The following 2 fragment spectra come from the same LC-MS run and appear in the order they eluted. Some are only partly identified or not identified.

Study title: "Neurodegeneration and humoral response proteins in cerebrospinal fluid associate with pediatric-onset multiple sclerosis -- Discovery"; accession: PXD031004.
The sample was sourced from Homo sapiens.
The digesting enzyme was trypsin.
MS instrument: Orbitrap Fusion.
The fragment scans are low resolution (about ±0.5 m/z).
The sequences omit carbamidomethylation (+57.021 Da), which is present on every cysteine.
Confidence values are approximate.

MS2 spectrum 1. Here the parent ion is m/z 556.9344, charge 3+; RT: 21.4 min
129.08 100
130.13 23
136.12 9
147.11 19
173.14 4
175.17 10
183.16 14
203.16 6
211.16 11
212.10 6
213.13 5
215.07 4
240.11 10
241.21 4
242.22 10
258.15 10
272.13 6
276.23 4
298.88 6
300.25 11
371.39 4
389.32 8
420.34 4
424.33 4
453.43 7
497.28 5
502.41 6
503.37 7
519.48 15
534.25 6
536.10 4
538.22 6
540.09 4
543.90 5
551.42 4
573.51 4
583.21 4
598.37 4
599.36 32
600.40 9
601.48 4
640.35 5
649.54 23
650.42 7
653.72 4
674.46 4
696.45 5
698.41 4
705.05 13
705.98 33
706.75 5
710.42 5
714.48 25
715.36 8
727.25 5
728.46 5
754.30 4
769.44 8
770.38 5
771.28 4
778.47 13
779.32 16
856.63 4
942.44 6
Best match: EAGDSGPLTELEHWK (prob. 50%) / SDDFYTFGSIFLEK (prob. 10%)
Matched peaks for the first candidate:
129.08	y1-H2O
147.11	y1
173.14	a2
183.16	b2-H2O
240.11	b3-H2O
258.15	b3
300.25	y4^2
519.48	y8-H2O^2
599.36	y4
705.98	y12^2
727.25	b8
942.44	y7

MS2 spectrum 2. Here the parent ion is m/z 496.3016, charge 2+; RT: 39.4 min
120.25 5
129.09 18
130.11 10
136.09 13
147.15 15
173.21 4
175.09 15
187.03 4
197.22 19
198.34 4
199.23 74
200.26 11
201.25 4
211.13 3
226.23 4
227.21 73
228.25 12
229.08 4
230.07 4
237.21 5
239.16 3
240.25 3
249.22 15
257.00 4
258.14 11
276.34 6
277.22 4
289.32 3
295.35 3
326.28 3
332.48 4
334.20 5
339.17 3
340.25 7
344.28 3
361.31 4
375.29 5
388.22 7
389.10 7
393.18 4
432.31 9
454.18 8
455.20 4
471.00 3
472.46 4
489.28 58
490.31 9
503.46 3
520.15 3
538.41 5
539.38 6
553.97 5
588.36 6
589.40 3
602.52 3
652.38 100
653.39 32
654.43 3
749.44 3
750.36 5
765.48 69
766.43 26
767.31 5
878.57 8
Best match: ILLKYGER (prob. 35%) / ILLYKGER (prob. 25%)
Matched peaks for the first candidate:
136.09	imm Y
175.09	y1
199.23	a2
227.21	b2
340.25	b3
344.28	y3-NH3
361.31	y3
652.38	y5
653.39	y5 isotope
765.48	y6
766.43	y6 isotope
878.57	y7